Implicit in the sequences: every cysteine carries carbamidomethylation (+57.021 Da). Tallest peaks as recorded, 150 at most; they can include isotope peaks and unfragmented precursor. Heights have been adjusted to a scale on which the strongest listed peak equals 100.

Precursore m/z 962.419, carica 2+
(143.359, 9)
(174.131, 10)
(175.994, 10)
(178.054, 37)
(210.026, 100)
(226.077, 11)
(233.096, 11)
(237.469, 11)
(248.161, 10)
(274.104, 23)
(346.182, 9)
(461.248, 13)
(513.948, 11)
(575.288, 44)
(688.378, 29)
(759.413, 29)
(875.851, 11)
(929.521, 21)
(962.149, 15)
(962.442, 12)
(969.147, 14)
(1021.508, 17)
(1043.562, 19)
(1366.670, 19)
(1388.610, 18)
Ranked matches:
- SADFDDDDGGGLALNAQSR | 90%
Mods: none
Theoretical neutral mass: 1922.8242 Da
Cleavages seen: 7 of 18
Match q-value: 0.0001
Precursor neutral mass: 1922.823 Da
Order not shown by the fragments: S1-D3, F4-D8, G11-L12, A16-R19
Peak annotations: 274.10 b3, 461.25 y4, 575.29 y5, 688.38 y6, 759.41 y7, 929.52 y9, 1043.56 y11

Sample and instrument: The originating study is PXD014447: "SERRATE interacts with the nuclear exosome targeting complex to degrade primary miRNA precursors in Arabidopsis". Species of origin: Arabidopsis thaliana. The peptides come from proteins digested with trypsin. For these measurements the instrument was Q Exactive.